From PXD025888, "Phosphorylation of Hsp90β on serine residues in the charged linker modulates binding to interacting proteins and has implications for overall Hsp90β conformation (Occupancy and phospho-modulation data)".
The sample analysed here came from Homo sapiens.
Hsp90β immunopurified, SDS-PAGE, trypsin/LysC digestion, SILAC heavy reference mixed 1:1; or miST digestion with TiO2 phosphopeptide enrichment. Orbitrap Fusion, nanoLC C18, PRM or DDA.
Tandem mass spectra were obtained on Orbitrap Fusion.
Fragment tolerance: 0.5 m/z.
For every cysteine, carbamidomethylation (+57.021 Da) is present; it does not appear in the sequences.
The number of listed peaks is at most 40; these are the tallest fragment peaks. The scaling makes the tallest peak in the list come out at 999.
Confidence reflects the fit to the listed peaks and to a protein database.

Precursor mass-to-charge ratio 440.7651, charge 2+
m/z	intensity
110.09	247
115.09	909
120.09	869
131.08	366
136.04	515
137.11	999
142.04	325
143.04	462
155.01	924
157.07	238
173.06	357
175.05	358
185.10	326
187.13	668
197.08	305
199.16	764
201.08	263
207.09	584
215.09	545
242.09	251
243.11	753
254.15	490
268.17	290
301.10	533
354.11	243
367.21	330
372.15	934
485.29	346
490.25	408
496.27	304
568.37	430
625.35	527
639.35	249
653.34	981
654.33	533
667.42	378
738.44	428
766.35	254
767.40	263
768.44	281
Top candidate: AALEELVK(+8)
Match confidence: 0.99
Modified residues: a heavy SILAC label on K8 | Calculated mass: 879.5157 Da | Matched intensity: 28% | Bonds covered: 6 of 7 | Source protein: Histidine--tRNA ligase, cytoplasmic (HARS1, P12081) | Order not fixed by the main ion series: none
Explained peaks: 155.01 [y1 +K(+8)] | 254.15 [y2 +V] | 367.21 [y3 +L] | 496.27 [y4 +E] | 625.35 [y5 +E] | 738.44 [y6 +L] | 143.04 [b2 +AA] | 137.11 [y1-18] | 115.09 [a2]